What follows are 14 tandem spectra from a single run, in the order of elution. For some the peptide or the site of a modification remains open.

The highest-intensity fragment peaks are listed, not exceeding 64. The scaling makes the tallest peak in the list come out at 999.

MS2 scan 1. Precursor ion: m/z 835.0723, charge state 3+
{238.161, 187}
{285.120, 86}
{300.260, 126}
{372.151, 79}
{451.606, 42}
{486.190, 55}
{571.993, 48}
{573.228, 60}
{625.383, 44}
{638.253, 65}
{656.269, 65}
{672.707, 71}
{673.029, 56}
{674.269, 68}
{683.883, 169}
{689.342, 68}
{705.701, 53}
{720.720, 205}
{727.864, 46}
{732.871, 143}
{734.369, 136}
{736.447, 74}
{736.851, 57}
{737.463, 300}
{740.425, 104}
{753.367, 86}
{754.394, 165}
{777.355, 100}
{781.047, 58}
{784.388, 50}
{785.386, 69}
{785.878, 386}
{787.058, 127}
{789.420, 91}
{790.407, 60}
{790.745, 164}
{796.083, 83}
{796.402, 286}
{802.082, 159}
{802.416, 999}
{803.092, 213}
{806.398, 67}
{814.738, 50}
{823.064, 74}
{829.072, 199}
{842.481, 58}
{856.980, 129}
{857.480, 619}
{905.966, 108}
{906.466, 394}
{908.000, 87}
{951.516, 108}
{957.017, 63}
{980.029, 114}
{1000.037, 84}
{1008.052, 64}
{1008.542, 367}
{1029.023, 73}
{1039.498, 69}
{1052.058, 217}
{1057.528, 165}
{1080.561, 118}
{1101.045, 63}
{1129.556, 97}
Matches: {"SGTGSGGSTPHISGPGPGR[+6.0201]PSS[+79.9663]K[+4.0251]EGR[+6.0201]": "40%", "SGTGSGGSTPHISGPGPGR[+6.0201]PS[+79.9663]SK[+4.0251]EGR[+6.0201]": "35%", "SGTGSGGSTPHIS[+79.9663]GPGPGR[+6.0201]PSSK[+4.0251]EGR[+6.0201]": "15%"}
Identified fragments (best match): 802.416: p-H3PO4^3+, 857.480: y17-H3PO4^2+, 906.466: y17^2+, 1008.542: y21-H3PO4^2+, 1052.058: y22-H3PO4^2+, 829.072: p-H2O^3+, 238.161: y2, 683.883: y14-H3PO4^2+, 1057.528: y21^2+, 732.871: y14^2+, 787.058: y24^3+, 1080.561: y23-H3PO4^2+, 980.029: y20-H3PO4^2+, 951.516: y19-H3PO4^2+, 740.425: y15-H3PO4^2+, 1129.556: y23^2+, 789.420: y15^2+, 908.000: y18-H3PO4^2+, 285.120: b4-H2O, 372.151: b5-H2O, 1029.023: y20^2+, 674.269: b9-H2O, 1101.045: y22^2+, 573.228: b8-H2O, 486.190: b7-H2O

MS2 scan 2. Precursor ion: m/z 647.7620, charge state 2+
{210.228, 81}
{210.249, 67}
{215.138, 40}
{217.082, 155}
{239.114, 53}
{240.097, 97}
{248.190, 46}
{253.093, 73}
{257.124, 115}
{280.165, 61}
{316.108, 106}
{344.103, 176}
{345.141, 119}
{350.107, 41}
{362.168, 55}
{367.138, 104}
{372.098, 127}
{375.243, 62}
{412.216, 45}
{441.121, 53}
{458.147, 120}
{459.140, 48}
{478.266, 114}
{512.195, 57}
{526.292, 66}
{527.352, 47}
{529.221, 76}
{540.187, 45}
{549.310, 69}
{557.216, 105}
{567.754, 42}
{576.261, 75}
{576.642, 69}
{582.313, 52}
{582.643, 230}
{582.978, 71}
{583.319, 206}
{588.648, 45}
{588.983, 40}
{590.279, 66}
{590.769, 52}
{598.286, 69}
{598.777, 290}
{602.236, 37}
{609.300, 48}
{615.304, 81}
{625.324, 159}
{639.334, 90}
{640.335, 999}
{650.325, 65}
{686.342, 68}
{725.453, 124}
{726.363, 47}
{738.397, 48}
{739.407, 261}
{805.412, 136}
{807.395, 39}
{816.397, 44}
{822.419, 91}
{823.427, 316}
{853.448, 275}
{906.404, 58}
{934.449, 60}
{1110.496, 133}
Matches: {"NS[+79.9663]C[+57.0215]NVGGGGGGFK[+4.0251]": "90%"}
Identified fragments: 640.335: y8, 598.777: p-H3PO4^2+, 853.448: y10, 739.407: y9, 583.319: y7, 344.103: b3-H3PO4, 458.147: b4-H3PO4, 557.216: b5-H3PO4, 526.292: y6

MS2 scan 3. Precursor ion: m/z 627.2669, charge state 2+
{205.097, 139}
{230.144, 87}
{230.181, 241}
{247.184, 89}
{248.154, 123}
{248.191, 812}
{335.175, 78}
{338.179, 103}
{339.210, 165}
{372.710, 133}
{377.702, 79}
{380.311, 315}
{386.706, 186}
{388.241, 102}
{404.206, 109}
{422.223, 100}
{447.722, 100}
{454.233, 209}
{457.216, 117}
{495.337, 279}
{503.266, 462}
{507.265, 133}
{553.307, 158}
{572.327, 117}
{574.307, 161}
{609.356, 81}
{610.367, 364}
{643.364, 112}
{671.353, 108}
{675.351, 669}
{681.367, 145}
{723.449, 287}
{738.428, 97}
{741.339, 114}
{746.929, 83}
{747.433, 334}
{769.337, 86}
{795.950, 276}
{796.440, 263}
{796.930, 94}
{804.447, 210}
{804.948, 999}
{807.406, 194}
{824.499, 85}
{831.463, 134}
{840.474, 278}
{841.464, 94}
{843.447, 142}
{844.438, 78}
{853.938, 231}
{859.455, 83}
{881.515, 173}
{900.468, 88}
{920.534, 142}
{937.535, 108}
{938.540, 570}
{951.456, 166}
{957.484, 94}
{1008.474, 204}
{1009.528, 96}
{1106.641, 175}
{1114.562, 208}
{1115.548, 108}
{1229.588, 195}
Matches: {"FGGSGS[+79.9663]QVDSAR[+6.0201]": "85%", "FGGS[+79.9663]GSQVDSAR[+6.0201]": "5%"}
Identified fragments (best match): 454.233: y4, 1008.474: y11-H3PO4, 807.406: y8-H3PO4, 951.456: y10-H3PO4, 339.210: y3, 553.307: y5, 681.367: y6, 205.097: b2, 404.206: y8-H3PO4^2+, 447.722: y9-H3PO4^2+

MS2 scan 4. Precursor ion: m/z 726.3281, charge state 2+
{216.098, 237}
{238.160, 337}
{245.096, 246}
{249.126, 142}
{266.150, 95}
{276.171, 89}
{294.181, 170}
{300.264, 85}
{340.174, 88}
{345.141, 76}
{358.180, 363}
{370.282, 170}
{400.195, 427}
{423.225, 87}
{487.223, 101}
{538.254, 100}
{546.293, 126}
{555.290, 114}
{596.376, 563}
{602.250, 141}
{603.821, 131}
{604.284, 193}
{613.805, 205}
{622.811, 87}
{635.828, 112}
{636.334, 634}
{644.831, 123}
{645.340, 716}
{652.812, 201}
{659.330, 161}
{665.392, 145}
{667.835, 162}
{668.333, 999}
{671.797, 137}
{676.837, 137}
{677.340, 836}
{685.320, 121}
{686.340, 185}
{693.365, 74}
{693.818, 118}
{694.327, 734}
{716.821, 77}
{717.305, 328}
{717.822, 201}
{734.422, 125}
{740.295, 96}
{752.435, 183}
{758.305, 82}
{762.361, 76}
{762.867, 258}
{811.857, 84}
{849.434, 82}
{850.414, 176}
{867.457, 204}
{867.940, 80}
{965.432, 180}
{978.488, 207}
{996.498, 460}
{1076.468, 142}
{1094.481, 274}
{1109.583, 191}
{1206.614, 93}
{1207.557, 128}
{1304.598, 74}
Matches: {"M[+15.9949]PIEDSS[+79.9663]PEK[+4.0251]GR[+6.0201]": "95%"}
Identified fragments: 677.340: p-H3PO4^2+, 694.327: p-CH4SO^2+, 596.376: y5, 996.498: y9-H3PO4, 358.180: b3, 238.160: y2, 1094.481: y9, 245.096: b2, 867.457: y8-H3PO4, 652.812: y11^2+, 717.822: p-NH3^2+, 604.284: y10^2+, 1109.583: y10-H3PO4, 752.435: y7-H3PO4, 965.432: y8, 850.414: y7, 294.181: b3-CH4SO, 370.282: y3, 665.392: y6-H3PO4, 1076.468: y9-H2O, 602.250: b5, 603.821: y11-H3PO4^2+, 1207.557: y10, 555.290: y10-H3PO4^2+, 487.223: b4, 538.254: b5-CH4SO, 340.174: b3-H2O, 423.225: b4-CH4SO, 758.305: b7-H3PO4

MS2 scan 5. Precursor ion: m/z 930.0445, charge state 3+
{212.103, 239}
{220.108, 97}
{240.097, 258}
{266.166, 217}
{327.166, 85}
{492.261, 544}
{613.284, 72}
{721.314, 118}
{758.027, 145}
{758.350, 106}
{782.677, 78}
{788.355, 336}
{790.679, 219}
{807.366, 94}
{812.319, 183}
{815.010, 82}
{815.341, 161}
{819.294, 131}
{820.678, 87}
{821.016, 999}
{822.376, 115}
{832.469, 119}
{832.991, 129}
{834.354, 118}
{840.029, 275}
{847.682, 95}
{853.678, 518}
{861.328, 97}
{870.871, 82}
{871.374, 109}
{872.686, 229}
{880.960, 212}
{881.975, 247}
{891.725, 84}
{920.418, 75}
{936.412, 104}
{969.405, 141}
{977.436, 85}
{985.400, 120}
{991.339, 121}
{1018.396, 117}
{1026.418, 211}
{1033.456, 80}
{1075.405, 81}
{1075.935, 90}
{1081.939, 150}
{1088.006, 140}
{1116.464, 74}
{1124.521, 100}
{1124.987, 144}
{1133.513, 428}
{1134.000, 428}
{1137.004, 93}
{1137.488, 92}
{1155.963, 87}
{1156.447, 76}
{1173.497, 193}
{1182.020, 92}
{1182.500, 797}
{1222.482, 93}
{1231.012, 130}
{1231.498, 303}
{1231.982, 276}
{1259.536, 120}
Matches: {"ATGPPSQNSNIGTGR[+6.0201]GS[+79.9663]EGDC[+57.0215]S[+79.9663]PEDK[+4.0251]": "65%", "ATGPPSQNSNIGT[+79.9663]GR[+6.0201]GSEGDC[+57.0215]S[+79.9663]PEDK[+4.0251]": "20%", "none of these": "15%"}
Identified fragments (best match): 1182.500: y22-H3PO4^2+, 492.261: y4, 853.678: y23^3+, 1231.498: y22^2+, 212.103: b3-H2O, 872.686: y24^3+, 266.166: y2, 1026.418: y19-H3PO4^2+, 812.319: y15-H3PO4^2+, 969.405: y18-H3PO4^2+, 819.294: y6, 1231.012: y23-H3PO4^2+, 991.339: y8, 1259.536: y24-H3PO4^2+, 721.314: y6-H3PO4, 1018.396: y18^2+, 822.376: b9-H2O, 936.412: b10-H2O, 1124.521: b12, 1222.482: y22-H2O^2+, 327.166: b4, 1075.405: y19^2+

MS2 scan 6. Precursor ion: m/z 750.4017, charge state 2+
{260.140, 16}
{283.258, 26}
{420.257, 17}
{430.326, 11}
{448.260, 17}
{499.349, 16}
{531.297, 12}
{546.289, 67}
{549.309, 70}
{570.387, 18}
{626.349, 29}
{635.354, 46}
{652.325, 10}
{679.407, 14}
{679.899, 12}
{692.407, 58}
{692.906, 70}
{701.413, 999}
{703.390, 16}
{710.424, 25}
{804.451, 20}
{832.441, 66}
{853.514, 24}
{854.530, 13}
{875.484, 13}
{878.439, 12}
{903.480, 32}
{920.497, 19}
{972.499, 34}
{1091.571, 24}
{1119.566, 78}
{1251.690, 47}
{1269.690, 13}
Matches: {"R[+6.0201]EGVTPWAS[+79.9663]FK[+4.0251]K[+4.0251]": "99%"}
Identified fragments: 701.413: p-H3PO4^2+, 1119.566: b10-H3PO4, 549.309: b5, 832.441: b7, 1251.690: b11-H3PO4, 972.499: b9-H3PO4, 903.480: b8, 626.349: b11-H3PO4^2+, 283.258: y2, 853.514: y7-H3PO4, 804.451: a7, 570.387: y5-H3PO4, 448.260: b4, 499.349: y4-H3PO4, 875.484: a8, 531.297: b5-H2O, 430.326: y3

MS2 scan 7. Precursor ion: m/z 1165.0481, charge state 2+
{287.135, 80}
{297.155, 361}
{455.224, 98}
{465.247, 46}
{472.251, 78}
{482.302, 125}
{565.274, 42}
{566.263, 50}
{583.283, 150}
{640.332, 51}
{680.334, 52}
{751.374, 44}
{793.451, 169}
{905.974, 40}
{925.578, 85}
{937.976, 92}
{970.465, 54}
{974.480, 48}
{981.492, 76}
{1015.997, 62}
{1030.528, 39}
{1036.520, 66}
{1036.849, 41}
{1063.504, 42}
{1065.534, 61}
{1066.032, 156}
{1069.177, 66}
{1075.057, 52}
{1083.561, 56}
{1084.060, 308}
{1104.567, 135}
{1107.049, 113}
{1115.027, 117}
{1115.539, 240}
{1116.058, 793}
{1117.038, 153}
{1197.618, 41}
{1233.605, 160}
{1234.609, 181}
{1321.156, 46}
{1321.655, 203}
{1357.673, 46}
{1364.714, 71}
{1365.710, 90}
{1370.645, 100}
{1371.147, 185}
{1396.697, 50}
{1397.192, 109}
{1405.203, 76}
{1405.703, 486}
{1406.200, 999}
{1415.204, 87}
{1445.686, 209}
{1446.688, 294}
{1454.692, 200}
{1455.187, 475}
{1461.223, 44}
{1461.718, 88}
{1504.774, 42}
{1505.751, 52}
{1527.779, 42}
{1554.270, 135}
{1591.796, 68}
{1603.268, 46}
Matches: {"S[+79.9663]ISSPSVSSETM[+15.9949]DK[+4.0251]PVDLSTR[+6.0201]": "75%", "SIS[+79.9663]SPSVSSETM[+15.9949]DK[+4.0251]PVDLSTR[+6.0201]": "10%", "none of these": "15%"}
Identified fragments (best match): 1116.058: p-H3PO4^2+, 793.451: y7, 482.302: y4, 937.976: y17^2+, 925.578: y8, 981.492: y18^2+, 1591.796: y14, 1015.997: y19-H2O^2+, 640.332: b7-H3PO4, 1504.774: y13, 905.974: y17-CH4SO^2+

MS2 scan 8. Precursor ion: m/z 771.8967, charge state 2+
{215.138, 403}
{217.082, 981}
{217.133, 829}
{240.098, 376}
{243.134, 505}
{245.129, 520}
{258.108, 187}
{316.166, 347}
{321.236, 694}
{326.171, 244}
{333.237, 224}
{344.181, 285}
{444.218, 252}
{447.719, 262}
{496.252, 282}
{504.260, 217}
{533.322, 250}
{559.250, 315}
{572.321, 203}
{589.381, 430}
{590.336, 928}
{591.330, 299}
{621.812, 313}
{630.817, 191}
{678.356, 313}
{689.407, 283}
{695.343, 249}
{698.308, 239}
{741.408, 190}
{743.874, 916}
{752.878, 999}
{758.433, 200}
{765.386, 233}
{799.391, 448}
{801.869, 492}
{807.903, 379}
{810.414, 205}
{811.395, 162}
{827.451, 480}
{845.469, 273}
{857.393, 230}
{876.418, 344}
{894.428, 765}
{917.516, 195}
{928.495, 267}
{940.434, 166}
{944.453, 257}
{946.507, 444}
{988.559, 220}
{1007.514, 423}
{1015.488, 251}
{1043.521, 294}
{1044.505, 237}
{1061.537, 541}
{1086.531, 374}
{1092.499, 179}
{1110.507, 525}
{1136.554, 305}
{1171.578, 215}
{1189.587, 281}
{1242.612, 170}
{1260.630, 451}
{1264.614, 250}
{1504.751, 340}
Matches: {"IETIAAS[+79.9663]STPTPIR[+6.0201]": "35%", "IETIAASST[+79.9663]PTPIR[+6.0201]": "30%", "IETIAASS[+79.9663]TPTPIR[+6.0201]": "25%"}
Identified fragments (best match): 243.134: b2, 589.381: y5, 215.138: a2, 1086.531: y10, 344.181: b3, 944.453: y8, 1015.488: y9, 326.171: b3-H2O, 988.559: y10-H3PO4, 917.516: y9-H3PO4

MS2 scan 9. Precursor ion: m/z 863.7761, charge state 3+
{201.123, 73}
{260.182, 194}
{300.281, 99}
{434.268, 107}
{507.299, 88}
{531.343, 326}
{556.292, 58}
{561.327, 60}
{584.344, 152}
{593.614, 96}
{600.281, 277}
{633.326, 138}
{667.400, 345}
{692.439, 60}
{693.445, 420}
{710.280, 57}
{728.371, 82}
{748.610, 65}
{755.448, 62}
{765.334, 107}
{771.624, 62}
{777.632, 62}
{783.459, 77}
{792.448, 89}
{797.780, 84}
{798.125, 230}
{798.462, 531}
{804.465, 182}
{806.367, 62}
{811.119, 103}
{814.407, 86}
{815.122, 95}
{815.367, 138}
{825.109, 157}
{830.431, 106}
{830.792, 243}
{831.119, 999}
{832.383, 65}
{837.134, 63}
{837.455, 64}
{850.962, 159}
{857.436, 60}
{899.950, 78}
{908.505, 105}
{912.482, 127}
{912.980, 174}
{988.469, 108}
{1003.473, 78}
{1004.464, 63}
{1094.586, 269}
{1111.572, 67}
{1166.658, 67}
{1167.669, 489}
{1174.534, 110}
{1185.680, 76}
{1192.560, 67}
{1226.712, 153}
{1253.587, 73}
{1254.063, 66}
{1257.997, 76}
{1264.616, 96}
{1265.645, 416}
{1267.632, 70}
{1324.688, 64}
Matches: {"R[+6.0201]PAPAVS[+79.9663]PGSWK[+4.0251]PGPPGS[+79.9663]PR[+6.0201]PWK[+4.0251]": "90%"}
Identified fragments: 831.119: p-H3PO4^3+, 1167.669: y11-H3PO4, 693.445: y5, 1265.645: y11, 667.400: b7-H3PO4, 1094.586: b11-H3PO4, 260.182: b2, 912.980: y16^2+, 1226.712: b12-H3PO4, 633.326: y11^2+, 988.469: b10-H2O, 434.268: y3, 908.505: b10-H3PO4, 507.299: y9-H3PO4^2+, 899.950: b18-H3PO4^2+, 1192.560: b11, 1111.572: y9, 1324.688: b12, 556.292: y9^2+

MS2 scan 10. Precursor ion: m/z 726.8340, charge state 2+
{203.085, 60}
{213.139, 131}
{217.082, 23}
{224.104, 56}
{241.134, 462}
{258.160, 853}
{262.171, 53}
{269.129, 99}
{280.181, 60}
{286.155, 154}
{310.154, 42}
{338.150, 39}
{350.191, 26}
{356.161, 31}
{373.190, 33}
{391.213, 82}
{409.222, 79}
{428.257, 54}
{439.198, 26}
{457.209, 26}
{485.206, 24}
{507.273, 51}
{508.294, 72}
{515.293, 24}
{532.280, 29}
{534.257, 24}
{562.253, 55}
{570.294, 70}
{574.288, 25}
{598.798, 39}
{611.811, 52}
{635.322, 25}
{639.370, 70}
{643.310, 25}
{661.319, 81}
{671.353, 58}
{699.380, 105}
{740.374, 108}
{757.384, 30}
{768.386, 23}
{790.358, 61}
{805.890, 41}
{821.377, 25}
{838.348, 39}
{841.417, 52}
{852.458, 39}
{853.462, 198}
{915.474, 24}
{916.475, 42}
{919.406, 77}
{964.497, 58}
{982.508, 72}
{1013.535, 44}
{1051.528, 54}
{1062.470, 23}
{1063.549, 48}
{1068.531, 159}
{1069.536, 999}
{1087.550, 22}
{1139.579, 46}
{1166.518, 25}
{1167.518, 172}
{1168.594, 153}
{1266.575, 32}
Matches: {"WVSELS[+79.9663]YVEEK[+4.0251]": "99%"}
Identified fragments: 1069.536: y9-H3PO4, 258.160: a2, 853.462: y7-H3PO4, 1167.518: y9, 286.155: b2, 1168.594: y10-H3PO4, 740.374: y6-H3PO4, 391.213: y3-H2O, 409.222: y3, 508.294: y4, 982.508: y8-H3PO4, 280.181: y2, 671.353: y5, 262.171: y2-H2O, 838.348: y6, 373.190: b3, 1266.575: y10, 1062.470: y8-H2O, 217.082: internal SE

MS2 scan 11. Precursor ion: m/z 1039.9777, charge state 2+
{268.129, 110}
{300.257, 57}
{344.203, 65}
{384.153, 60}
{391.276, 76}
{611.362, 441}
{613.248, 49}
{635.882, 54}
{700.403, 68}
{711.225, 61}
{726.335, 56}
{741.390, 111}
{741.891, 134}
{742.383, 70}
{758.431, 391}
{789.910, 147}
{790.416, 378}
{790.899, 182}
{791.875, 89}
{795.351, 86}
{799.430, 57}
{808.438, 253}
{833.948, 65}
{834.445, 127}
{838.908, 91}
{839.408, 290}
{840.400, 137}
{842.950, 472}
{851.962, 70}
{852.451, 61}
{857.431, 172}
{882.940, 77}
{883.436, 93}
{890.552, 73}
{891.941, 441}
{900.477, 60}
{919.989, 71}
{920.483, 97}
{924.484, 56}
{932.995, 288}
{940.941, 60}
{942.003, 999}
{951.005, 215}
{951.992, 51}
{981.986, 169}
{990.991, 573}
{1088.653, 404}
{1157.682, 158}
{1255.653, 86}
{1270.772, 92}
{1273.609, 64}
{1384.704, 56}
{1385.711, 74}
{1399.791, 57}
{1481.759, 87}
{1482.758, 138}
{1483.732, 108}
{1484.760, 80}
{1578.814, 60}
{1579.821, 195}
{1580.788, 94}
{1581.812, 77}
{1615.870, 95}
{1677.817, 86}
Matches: {"TPS[+79.9663]SEEIS[+79.9663]PTK[+4.0251]FPGLYR[+6.0201]": "65%", "T[+79.9663]PSSEEIS[+79.9663]PTK[+4.0251]FPGLYR[+6.0201]": "35%"}
Identified fragments (best match): 990.991: p-H3PO4^2+, 611.362: y5, 891.941: y15-H3PO4^2+, 1088.653: y9, 758.431: y6, 808.438: y14-H3PO4^2+, 857.431: y14^2+, 1157.682: y10-H3PO4, 268.129: b3-H3PO4, 1615.870: y14-H3PO4, 1255.653: y10, 890.552: y7, 700.403: y12-H3PO4^2+, 344.203: y2, 711.225: b6, 1399.791: y12-H3PO4, 726.335: b7-H3PO4, 635.882: y11-H3PO4^2+, 613.248: b6-H3PO4

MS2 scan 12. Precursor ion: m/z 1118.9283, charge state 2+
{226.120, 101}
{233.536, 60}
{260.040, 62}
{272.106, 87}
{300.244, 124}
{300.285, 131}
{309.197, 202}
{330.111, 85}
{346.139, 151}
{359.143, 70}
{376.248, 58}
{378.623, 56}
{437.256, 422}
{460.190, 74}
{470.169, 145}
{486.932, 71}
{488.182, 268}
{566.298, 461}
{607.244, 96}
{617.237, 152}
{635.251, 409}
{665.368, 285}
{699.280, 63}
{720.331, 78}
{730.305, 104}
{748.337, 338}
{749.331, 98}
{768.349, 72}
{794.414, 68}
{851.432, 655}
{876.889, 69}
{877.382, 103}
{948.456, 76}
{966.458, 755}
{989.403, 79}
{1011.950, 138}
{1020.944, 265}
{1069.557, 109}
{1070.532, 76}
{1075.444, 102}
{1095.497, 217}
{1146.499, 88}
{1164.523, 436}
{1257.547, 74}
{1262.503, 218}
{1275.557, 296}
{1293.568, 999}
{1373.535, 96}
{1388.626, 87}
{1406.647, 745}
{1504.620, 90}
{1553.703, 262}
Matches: {"ASMS[+79.9663]EFLES[+79.9663]EDGEVEQQR[+6.0201]": "55%", "AS[+79.9663]MSEFLES[+79.9663]EDGEVEQQR[+6.0201]": "45%"}
Identified fragments (best match): 1293.568: y11-H3PO4, 966.458: y8, 1406.647: y12-H3PO4, 851.432: y7, 566.298: y4, 1164.523: y10-H3PO4, 437.256: y3, 635.251: b6-H3PO4, 748.337: b7-H3PO4, 665.368: y5, 488.182: b5-H3PO4, 1553.703: y13-H3PO4, 1262.503: y10, 1095.497: y9, 309.197: y2, 877.382: b8-H3PO4, 1373.535: y11-H2O, 1504.620: y12, 272.106: b3-H2O, 948.456: y8-H2O, 359.143: b4-H3PO4, 794.414: y6

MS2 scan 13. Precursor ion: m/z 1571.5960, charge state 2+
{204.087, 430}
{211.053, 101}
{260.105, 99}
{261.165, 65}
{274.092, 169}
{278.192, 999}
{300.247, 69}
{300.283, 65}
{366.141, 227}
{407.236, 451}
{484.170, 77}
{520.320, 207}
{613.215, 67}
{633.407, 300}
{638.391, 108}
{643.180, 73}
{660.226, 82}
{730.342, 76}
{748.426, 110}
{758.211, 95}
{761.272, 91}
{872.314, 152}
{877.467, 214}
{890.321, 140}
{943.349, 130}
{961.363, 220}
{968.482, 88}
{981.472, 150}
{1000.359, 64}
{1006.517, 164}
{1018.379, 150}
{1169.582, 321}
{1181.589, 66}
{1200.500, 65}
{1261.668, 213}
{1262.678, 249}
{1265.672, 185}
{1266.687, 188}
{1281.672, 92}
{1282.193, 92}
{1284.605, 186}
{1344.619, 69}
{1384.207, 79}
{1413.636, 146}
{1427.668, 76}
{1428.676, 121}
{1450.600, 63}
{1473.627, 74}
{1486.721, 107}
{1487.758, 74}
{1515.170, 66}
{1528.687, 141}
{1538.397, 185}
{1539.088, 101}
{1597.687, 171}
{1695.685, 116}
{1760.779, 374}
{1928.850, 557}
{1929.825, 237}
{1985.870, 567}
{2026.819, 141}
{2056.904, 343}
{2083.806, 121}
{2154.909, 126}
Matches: {"MQS[+79.9663]SEDTEAGPAYS[+79.9663]DEDYEEDIIEPR[+6.0201]": "65%", "MQSS[+79.9663]EDTEAGPAYS[+79.9663]DEDYEEDIIEPR[+6.0201]": "35%"}
Identified fragments (best match): 278.192: y2, 1985.870: y17-H3PO4, 1928.850: y16-H3PO4, 407.236: y3, 1760.779: y14-H3PO4, 2056.904: y18-H3PO4, 1169.582: y9, 633.407: y5, 961.363: b9-H3PO4, 877.467: y7, 520.320: y4, 1284.605: y10, 1597.687: y13-H3PO4, 1006.517: y8, 1018.379: b10-H3PO4, 1413.636: y11, 1528.687: y12, 2026.819: y16, 890.321: b8-H3PO4, 2154.909: y18, 1695.685: y13, 748.426: y6, 260.105: b2, 758.211: b6, 761.272: b7-H3PO4, 660.226: b6-H3PO4, 643.180: b5, 261.165: y2-NH3

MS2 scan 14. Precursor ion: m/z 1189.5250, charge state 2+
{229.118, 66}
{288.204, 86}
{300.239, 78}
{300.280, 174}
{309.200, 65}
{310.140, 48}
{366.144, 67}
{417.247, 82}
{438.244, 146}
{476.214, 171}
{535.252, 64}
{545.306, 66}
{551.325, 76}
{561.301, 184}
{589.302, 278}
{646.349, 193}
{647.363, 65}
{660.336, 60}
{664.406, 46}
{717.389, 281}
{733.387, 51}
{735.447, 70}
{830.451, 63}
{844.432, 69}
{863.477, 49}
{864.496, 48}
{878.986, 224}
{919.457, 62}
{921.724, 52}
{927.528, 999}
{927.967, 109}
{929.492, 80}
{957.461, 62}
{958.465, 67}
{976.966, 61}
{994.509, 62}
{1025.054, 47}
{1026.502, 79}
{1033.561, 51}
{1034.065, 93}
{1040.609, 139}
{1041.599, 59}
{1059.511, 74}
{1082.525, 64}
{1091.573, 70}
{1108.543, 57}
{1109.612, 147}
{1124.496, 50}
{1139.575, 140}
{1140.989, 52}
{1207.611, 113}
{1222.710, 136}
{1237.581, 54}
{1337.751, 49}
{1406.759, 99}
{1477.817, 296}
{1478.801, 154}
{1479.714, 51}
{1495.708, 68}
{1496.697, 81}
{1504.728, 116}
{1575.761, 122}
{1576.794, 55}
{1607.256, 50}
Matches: {"EPTPS[+79.9663]IAS[+79.9663]DIS[+79.9663]LPIATQELR": "55%", "EPT[+79.9663]PSIAS[+79.9663]DIS[+79.9663]LPIATQELR": "45%"}
Identified fragments (best match): 927.528: y8, 717.389: y6, 646.349: y5, 1040.609: y9, 1222.710: y11-H3PO4, 1575.761: y14-H3PO4, 1504.728: y13-H3PO4, 1207.611: y10, 288.204: y2, 417.247: y3, 545.306: y4, 976.966: y17-H3PO4^2+, 1337.751: y12-H3PO4, 310.140: b3-H2O

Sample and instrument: The sample was obtained from Homo sapiens. Conditions of this sample: strain: Jurkat (CD22BBz CAR clone) co-incubated with NALM6; material: cells; time: 15 min co-incubation; extract: phosphopeptides (TiO2 and Fe-NTA enrichment); fraction: high pH fraction 5. Enzymatic digestion was performed using trypsin. Mass spectrometer: Q Exactive HF-X. Fragmentation method: HCD.